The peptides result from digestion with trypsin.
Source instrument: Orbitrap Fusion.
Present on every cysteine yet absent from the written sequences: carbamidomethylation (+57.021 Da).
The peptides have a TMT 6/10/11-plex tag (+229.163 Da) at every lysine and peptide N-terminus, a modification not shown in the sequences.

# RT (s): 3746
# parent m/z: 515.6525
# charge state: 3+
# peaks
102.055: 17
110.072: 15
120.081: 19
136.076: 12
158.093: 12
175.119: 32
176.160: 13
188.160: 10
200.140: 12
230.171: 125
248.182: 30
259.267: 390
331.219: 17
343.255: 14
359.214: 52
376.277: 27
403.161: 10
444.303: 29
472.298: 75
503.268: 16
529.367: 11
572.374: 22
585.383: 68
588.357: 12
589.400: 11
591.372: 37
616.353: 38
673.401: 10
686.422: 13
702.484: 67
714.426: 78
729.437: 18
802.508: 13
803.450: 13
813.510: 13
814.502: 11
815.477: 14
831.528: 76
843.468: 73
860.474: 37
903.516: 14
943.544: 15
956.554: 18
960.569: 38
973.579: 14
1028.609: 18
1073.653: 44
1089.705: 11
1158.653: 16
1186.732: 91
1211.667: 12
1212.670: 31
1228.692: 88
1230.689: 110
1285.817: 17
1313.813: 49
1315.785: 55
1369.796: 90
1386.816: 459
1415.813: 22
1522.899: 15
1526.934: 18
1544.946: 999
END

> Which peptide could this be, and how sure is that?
{"ELLEELKGR": "99%"}

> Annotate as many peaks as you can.
immonium E 102.055; y1-NH3 158.093; y1 175.119; intact tag 230.171; a1 331.219; b1 359.214; a2 444.303; b2 472.298; y3-NH3 572.374; b3 585.383; y3 589.400; y4 702.484; b4 714.426; internal-EELK 729.437; y5-H2O 813.510; y5-NH3 814.502; a5 815.477; y5 831.528; b5 843.468; y6-NH3 943.544; b6 956.554; y6 960.569; y7 1073.653; y8 1186.732; a7 1285.817; b7 1313.813; precursor 1544.946

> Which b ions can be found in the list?
b1, b2, b3, b4, b5, b6 and b7.